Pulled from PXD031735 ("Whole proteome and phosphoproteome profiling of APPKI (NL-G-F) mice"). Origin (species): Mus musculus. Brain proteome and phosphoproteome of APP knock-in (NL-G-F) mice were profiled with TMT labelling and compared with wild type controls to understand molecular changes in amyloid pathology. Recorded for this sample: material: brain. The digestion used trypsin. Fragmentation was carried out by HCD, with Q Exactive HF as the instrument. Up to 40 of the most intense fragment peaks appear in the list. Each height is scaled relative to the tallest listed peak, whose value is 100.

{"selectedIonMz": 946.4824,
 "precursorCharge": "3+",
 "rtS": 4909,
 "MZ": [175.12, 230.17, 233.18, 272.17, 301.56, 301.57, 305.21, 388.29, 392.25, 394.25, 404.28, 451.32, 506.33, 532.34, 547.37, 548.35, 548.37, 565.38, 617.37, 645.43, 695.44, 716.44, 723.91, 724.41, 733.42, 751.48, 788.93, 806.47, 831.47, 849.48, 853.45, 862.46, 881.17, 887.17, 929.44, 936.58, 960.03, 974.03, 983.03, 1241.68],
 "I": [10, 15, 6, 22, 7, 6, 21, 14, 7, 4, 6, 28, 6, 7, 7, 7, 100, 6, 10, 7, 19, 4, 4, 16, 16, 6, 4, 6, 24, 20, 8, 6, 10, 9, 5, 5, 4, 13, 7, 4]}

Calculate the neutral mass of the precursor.
From (m/z − 1.00728) × 3 we get 2836.425 Da.

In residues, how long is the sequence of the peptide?
The peptide has 15 residues.

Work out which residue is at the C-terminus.
Lysine [K].

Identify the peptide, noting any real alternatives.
{"(+304.21)-SRS(+79.97)VDK(+304.21)S(+79.97)DEELQFPK(+304.21)": "98%"}

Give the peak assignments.
451.32 is y1, 548.37 is y2, 695.44 is y3, 936.58 is y5, 392.25 is b1, 548.35 is b2, 929.44 is b5, 806.47 is y4-NH3, 617.37 is b3-H3PO4, 716.44 is b4-H3PO4, 831.47 is b5-H3PO4, 305.21 is cleaved tag

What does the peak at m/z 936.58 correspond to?
Peak m/z 936.58 -> y5: the last 5 residues (LQFPK), charge 1+.

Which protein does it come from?
Protein spire homolog 1 (Spire1, Q52KF3), residues 518 to 532.